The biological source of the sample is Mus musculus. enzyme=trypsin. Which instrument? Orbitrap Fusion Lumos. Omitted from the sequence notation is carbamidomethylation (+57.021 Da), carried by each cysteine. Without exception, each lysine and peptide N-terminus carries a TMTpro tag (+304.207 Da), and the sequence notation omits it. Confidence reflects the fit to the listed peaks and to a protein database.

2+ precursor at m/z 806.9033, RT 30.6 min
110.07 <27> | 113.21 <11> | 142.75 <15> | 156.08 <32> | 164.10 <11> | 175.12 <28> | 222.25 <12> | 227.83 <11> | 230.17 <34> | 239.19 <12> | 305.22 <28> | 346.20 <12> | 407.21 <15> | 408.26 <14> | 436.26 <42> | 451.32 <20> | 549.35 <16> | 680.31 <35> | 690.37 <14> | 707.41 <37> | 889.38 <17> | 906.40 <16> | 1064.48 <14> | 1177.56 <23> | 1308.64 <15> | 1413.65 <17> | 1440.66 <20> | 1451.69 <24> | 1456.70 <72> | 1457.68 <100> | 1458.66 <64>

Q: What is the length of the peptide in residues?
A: Residues: 12.

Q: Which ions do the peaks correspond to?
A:
y_1: 175.12
y_3: 407.21
y_6: 680.31
y_8: 906.40
y_10: 1064.48
y_11: 1177.56
b_1: 436.26
b_2: 549.35
b_4: 707.41
y_8-NH3: 889.38
a_1: 408.26
whole tag: 305.22

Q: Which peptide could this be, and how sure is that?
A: MIASPEGSETMR
Confidence: 99%

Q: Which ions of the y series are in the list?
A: y1, y3, y6, y8, y10 and y11.